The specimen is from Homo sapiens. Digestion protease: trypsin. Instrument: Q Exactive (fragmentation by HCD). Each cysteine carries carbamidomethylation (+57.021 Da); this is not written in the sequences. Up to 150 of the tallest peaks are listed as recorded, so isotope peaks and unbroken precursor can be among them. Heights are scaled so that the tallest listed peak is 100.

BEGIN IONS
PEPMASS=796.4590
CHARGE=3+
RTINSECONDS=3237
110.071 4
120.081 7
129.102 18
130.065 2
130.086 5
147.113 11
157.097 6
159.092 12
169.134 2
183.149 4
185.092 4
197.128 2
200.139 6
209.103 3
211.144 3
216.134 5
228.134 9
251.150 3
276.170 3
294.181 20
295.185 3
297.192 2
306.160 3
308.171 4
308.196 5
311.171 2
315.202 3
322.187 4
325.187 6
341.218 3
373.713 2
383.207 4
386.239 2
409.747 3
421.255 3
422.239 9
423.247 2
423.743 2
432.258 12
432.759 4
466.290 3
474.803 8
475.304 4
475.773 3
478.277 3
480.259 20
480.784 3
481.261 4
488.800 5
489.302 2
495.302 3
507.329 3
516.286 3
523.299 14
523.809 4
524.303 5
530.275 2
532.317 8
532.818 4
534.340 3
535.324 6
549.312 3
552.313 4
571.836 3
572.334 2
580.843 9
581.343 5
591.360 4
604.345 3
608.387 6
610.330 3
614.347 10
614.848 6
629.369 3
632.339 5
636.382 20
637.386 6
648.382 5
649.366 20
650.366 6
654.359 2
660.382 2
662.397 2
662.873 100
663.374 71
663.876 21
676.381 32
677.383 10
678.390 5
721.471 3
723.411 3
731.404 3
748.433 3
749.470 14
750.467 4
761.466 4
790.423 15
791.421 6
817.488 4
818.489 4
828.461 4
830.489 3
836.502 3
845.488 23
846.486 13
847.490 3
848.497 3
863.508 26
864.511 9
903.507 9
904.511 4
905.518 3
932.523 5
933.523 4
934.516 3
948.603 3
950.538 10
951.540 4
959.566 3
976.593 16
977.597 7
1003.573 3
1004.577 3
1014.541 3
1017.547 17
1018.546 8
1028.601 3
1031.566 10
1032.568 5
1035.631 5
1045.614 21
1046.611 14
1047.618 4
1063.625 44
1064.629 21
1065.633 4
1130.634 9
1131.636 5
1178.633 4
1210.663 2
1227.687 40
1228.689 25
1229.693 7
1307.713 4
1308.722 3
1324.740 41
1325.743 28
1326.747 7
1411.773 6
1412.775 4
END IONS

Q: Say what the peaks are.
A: 147.113 y1, 294.181 y2, 480.259 y3, 676.381 y5, 790.423 y6, 903.507 y7, 1017.547 y8, 1130.634 y9, 1227.687 y10, 614.347 y10++, 1324.740 y11, 662.873 y11++, 1411.773 y12, 216.134 b2, 315.202 b3, 386.239 b4, 523.299 b5, 636.382 b6, 749.470 b7, 863.508 b8, 432.258 b8++, 976.593 b9, 488.800 b9++, 1063.625 b10, 532.317 b10++, 580.843 b11++, 629.369 b12++, 129.102 y1-H2O, 130.086 y1-NH3, 276.170 y2-H2O, 1210.663 y10-NH3, 1307.713 y11-NH3, 654.359 y11-NH3++, 297.192 b3-H2O, 423.743 b8-NH3++, 959.566 b9-NH3, 1045.614 b10-H2O, 571.836 b11-H2O++, 495.302 a5, 608.387 a6, 721.471 a7, 948.603 a9, 1035.631 a10, 157.097 int. SP-CO, 169.134 int. PV-CO, 183.149 int. PL-CO, 185.092 int. SP, 197.128 int. PV, 200.139 int. LN-CO, 209.103 int. AH, 211.144 int. PL, 228.134 int. LN, 251.150 int. HI, 308.171 int. VAH, 308.196 int. PPL, 311.171 int. NPV, 322.187 int. AHI, 325.187 int. PLN, 341.218 int. ILN, 383.207 int. PVW, 421.255 int. VAHI, 422.239 int. PPLN, 478.277 int. HILN, 530.275 int. PVWF, 535.324 int. PPLNL, 552.313 int. PLNLN, 649.366 int. PPLNLN, 110.071 immonium H, 120.081 immonium F, 159.092 immonium W, 295.185 y2 isotope, 432.759 b8++ isotope, 481.261 y3 isotope, 489.302 b9++ isotope, 524.303 b5 isotope, 532.818 b10++ isotope, 572.334 b11-H2O++ isotope, 581.343 b11++ isotope, 614.848 y10++ isotope, 637.386 b6 isotope, 650.366 int. PPLNLN isotope, 663.374 y11++ isotope, 663.876 y11++ 2nd isotope, 677.383 y5 isotope, 678.390 y5 2nd isotope, 750.467 b7 isotope, 791.421 y6 isotope, 864.511 b8 isotope, 904.511 y7 isotope, 905.518 y7 2nd isotope, 977.597 b9 isotope, 1018.546 y8 isotope, 1046.611 b10-H2O isotope, 1047.618 b10-H2O 2nd isotope, 1064.629 b10 isotope, 1065.633 b10 2nd isotope, 1131.636 y9 isotope, 1228.689 y10 isotope, 1229.693 y10 2nd isotope, 1308.722 y11-NH3 isotope, 1325.743 y11 isotope, 1326.747 y11 2nd isotope, 1412.775 y12 isotope

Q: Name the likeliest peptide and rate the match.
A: {"SKVAHILNISPPLNLNPVWFK": 0.99}

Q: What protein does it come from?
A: Hydroxysteroid dehydrogenase-like protein 2 (HSDL2, Q6YN16), residues 143 to 163.

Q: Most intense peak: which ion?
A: Peak at m/z 662.873, assigned y11++: the last 11 residues (PPLNLNPVWFK), charge 2+.

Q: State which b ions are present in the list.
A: b2, b3, b4, b5, b6, b7, b8, b9, b10, b11 and b12.